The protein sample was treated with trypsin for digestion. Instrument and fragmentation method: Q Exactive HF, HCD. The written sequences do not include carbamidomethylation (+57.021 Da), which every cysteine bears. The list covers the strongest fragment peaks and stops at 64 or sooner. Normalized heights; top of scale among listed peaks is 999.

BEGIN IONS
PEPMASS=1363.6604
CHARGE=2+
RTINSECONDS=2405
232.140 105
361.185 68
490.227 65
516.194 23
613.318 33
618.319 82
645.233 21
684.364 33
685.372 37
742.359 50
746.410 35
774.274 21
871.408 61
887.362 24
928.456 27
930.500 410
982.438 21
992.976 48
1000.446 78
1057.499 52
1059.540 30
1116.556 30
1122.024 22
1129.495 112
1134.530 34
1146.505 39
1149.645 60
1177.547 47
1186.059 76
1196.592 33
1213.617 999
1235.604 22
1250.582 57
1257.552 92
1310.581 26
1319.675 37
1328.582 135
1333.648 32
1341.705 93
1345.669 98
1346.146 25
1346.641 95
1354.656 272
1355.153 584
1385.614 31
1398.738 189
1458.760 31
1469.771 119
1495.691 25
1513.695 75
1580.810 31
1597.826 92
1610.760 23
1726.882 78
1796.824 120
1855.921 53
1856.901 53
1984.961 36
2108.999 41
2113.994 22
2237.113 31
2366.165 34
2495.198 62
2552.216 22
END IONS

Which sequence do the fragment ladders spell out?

Charge 2+ and m/z 1363.6604 put the neutral mass of the precursor at 2725.306 Da.

y ions: C-terminus first, starting mass water plus a proton (19.018):
y2 232.140: +213.122 = maybe G + R, or N + V; order not shown
y3 361.185: +129.045 = E
y4 490.227: +129.042 = E
y5 618.319: +128.092 = K
y6 746.410: +128.091 = K
y8 930.500: +184.090 = maybe P + S; order not shown
y9 1059.540: +129.040 = E
y10 1116.556: +57.016 = G
y11 1213.617: +97.061 = P
y12 1341.705: +128.088 = K
y13 1398.738: +57.033 = G
y14 1469.771: +71.033 = A
y15 1597.826: +128.055 = Q
y16 1726.882: +129.056 = E
y17 1855.921: +129.039 = E
y18 1984.961: +129.040 = E
y19 2113.994: +129.033 = E
Last y ion to MH+: 612.32 = a gap, left open

From the N-terminus, the b series, with one proton (1.007) as its origin:
b(n) 613.318: +612.311 = a gap, left open
b(n) 742.359: +129.041 = E
b(n) 871.408: +129.049 = E
b(n) 1000.446: +129.038 = E
b(n) 1129.495: +129.049 = E
b(n) 1257.552: +128.057 = Q
b(n) 1328.582: +71.030 = A
b(n) 1385.614: +57.032 = G
b(n) 1513.695: +128.081 = K
b(n) 1610.760: +97.065 = P
b(n) 1796.824: +186.064 = maybe W, or A + D, or E + G; order not shown
b(n) 2108.999: +312.175 = a gap, left open
b(n) 2237.113: +128.114 = K
b(n) 2366.165: +129.052 = E
b(n) 2495.198: +129.033 = E
b(n) 2552.216: +57.018 = G
(MH+ - H2O) less the final b ion: 156.09 = R

So far the sequence reads (612.311 Da)EEEEQAGKPGE(184.090 Da)KKEEGR, with masses in place of the unread parts.

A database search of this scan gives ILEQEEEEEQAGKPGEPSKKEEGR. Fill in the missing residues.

ILEQE accounts for the 612.311 gap (calc. 612.312).
PS accounts for the 184.090 gap (calc. 184.085).
Peptide mass: 2725.304 Da (calculated).

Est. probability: 99%
Peak annotations:
y2+	232.140
y3+	361.185
y4+	490.227
y5+	618.319
y6+	746.410
y8+	930.500
y9+	1059.540
y10+	1116.556
y11+	1213.617
y12+	1341.705
y13+	1398.738
y14+	1469.771
y15+	1597.826
y16+	1726.882
y17+	1855.921
y17++	928.456
y18+	1984.961
y18++	992.976
y19+	2113.994
y19++	1057.499
y20++	1122.024
y21++	1186.059
y22++	1250.582
b5+	613.318
b6+	742.359
b7+	871.408
b8+	1000.446
b9+	1129.495
b10+	1257.552
b11+	1328.582
b12+	1385.614
b13+	1513.695
b14+	1610.760
b16+	1796.824
b19+	2108.999
b20+	2237.113
b21+	2366.165
b22+	2495.198
b23+	2552.216
y11-NH3+	1196.592
y15-NH3+	1580.810
y21-NH3++	1177.547
b8-H2O+	982.438
b11-H2O+	1310.581
b13-H2O+	1495.691
p-H2O++	1354.656
p-NH3++	1355.153
int EQEE	516.194